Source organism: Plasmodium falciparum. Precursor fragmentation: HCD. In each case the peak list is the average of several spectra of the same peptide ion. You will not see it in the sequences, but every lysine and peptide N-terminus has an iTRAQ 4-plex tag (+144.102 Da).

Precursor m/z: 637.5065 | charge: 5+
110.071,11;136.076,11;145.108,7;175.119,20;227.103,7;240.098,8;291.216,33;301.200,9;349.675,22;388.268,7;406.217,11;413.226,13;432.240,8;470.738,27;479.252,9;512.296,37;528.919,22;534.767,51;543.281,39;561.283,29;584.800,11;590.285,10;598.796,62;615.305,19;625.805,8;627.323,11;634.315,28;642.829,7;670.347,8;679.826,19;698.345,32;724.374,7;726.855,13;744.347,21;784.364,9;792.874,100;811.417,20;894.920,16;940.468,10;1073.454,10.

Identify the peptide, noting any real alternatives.
#1 GVMEHLEQQAQGFPEEFRDSPDVTHR	0.99

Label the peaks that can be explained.
110.071 Imm-H, 145.108 cleaved tag, 175.119 y1, 227.103 int PE, 301.200 b2, 349.675 b5 2+, 406.217 b6 2+, 413.226 y3, 432.240 b3, 470.738 b7 2+, 512.296 y4, 528.919 y13 3+, 534.767 b8 2+, 561.283 b4, 590.285 b9-NH3 2+, 598.796 b9 2+, 615.305 y10 2+, 625.805 b10-NH3 2+, 627.323 y5, 634.315 b10 2+, 670.347 a5, 679.826 y11 2+, 698.345 b5, 724.374 y6, 726.855 b12 2+, 744.347 y12 2+, 784.364 y13-NH3 2+, 792.874 y13 2+, 894.920 y15 2+, 940.468 b7